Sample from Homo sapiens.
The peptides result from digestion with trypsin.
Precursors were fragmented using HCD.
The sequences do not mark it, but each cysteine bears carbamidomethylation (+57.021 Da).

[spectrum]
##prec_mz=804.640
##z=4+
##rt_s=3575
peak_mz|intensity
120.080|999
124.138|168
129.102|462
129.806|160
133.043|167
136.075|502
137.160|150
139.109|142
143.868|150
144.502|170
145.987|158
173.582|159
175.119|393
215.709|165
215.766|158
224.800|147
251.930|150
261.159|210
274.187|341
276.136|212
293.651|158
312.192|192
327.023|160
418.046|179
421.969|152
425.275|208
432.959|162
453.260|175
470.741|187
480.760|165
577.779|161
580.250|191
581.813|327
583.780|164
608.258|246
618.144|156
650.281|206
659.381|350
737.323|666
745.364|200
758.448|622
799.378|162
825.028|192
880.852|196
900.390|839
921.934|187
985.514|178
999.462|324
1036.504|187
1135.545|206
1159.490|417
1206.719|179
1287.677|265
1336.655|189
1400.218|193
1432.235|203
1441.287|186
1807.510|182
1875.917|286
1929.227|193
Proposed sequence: TPLLYAVFSTSSSIFQGSAVCVYSM[Oxidation]NDVR, probability 90%
Chemical formula: C142H219N35O46S2
Calculated mass: 3214.5315 Da
Taxon: Homo sapiens
Precursor neutral mass: 3214.531 Da
Order taken from the database: T1-L3, Y5-A6, F8-V20, M25-D27
What each peak is:
120.080,F immonium
133.043,C(cam) immonium
136.075,Y immonium
175.119,y1
261.159,internal IF
274.187,y2
276.136,internal FQ
312.192,b3
425.275,b4
580.250,y9^2
650.281,y5
659.381,b6
737.323,y6
758.448,b7
900.390,y7
999.462,y8
1159.490,y9
1336.655,b13-18